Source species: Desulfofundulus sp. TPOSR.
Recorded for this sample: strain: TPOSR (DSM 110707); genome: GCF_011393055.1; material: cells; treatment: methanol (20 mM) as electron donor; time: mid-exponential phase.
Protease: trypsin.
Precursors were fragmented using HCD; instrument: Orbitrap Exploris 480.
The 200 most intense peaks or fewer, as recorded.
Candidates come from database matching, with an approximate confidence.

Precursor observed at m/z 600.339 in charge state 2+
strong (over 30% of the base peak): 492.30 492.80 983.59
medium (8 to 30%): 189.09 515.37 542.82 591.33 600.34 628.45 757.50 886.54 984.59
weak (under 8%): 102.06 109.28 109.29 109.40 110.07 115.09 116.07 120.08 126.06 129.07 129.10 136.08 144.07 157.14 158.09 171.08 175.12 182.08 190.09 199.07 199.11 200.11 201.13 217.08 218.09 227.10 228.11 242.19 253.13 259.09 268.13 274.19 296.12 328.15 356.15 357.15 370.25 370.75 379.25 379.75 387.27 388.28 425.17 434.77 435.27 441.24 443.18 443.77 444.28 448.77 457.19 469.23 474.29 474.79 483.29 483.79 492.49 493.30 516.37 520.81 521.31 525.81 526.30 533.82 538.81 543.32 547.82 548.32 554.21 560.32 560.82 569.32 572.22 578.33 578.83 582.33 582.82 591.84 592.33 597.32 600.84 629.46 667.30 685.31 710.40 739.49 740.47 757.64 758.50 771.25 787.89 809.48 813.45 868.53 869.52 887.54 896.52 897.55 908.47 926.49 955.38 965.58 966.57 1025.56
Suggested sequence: DTPEEIKLVR
Reliability: secure
Formula: C52H90N14O18
Theoretical neutral mass: 1198.6558 Da
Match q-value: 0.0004
Neutral mass: 1198.663 Da
Residues the ladder does not order: none
Peak identities:
  175.12 y1+
  274.19 y2+
  387.27 y3+
  515.37 y4+
  628.45 y5+
  757.50 y6+
  379.25 y6++
  886.54 y7+
  443.77 y7++
  983.59 y8+
  492.30 y8++
  542.82 y9++
  217.08 b2+
  443.18 b4+
  572.22 b5+
  685.31 b6+
  926.49 b8+
  1025.56 b9+
  158.09 y1-NH3+
  370.25 y3-NH3+
  739.49 y6-H2O+
  740.47 y6-NH3+
  868.53 y7-H2O+
  869.52 y7-NH3+
  434.77 y7-H2O++
  965.58 y8-H2O+
  966.57 y8-NH3+
  483.29 y8-H2O++
  533.82 y9-H2O++
  199.07 b2-H2O+
  296.12 b3-H2O+
  425.17 b4-H2O+
  554.21 b5-H2O+
  667.30 b6-H2O+
  189.09 a2+
  591.33 p-H2O++
  600.34 p++
  199.11 int(TP)
  227.10 int(PE)
  242.19 int(IK)
  259.09 int(EE)
  328.15 int(TPE)
  356.15 int(PEE)
  457.19 int(TPEE)
  469.23 int(PEEI)
  597.32 int(PEEIK)
  102.06 immonium E
  190.09 a2+ 13C
  200.11 int(TP) 13C
  218.09 b2+ 13C
  228.11 int(PE) 13C
  357.15 int(PEE) 13C
  379.75 y6++ 13C
  388.28 y3+ 13C
  435.27 y7-H2O++ 13C
  444.28 y7++ 13C
  483.79 y8-H2O++ 13C
  492.80 y8++ 13C
  493.30 y8++ 13C2
  516.37 y4+ 13C
  543.32 y9++ 13C
  591.84 p-H2O++ 13C
  600.84 p++ 13C
  629.46 y5+ 13C
  758.50 y6+ 13C
  887.54 y7+ 13C
  984.59 y8+ 13C